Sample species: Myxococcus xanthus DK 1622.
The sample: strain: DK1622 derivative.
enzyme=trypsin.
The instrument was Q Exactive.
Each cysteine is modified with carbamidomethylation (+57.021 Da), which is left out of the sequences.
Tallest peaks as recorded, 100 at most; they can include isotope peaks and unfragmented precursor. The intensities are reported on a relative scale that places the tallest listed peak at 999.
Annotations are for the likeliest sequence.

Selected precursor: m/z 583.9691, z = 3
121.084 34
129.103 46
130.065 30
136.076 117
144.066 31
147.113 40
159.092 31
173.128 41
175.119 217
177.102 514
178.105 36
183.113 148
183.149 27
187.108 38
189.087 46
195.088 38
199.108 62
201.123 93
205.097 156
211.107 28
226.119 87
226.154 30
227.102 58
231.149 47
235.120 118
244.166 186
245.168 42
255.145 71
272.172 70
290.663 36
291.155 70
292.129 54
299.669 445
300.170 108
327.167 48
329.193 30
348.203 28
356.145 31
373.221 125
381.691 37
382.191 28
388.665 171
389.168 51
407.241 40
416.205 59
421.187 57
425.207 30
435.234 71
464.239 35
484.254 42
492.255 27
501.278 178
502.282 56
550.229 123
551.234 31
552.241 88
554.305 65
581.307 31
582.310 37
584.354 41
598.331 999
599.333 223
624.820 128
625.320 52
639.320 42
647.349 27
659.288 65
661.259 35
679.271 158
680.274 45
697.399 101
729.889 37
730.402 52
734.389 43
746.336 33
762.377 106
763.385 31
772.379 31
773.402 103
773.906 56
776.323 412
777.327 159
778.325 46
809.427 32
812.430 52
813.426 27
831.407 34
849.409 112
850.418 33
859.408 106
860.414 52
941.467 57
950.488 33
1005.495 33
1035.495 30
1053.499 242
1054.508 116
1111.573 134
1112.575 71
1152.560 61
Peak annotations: y1 +R 175.119; y2 +P 272.172; y3 +T 373.221; y4 +Q 501.278; y5 +P 598.331; y5(2+) 299.669; y6 +V 697.399; y7 +D 812.430; y8 +E 941.467; y10 +GL 1111.573; y11(2+) +H 624.820; y13(2+) +PL 729.889; y14(2+) +S 773.402; b2 +GF 205.097; b3 +S 292.129; b6 +PLH 639.320; b8 +GL 809.427; b10 +ED 1053.499; b11 +V 1152.560; y2-17 255.145; y5-17 581.307; y5-18(2+) 290.663; y5-17(2+) 291.155; b5-18 484.254; b10-18 1035.495; a2 177.102; internal HG 195.088; internal TP 199.108; internal PQ 226.119; internal PQT 327.167; internal PLH 348.203; internal PLHGLE 647.349; a2 13C 178.105; y5(2+) 13C 300.170; y4 13C 502.282; y5 13C 599.333; y11(2+) 13C 625.320; y14(2+) 13C 773.906; y7 13C 813.426; b10 13C 1054.508; y10 13C 1112.575
Matches: {"GFSPLHGLEDVPQTPR": "99%"}
Precursor error: +0.5 ppm; Backbone bonds with an ion: 12 of 15; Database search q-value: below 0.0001; From protein: Penicillin acylase family protein (MXAN_2906, Q1D8A6); Protein positions: 515-530
Probable second peptide in the scan: LSPHFYNLPEEMDR (3+), giving b2 201.123; y3 421.187; b4 435.234; y4 550.229; y5 679.271; y6 776.323; b7 859.408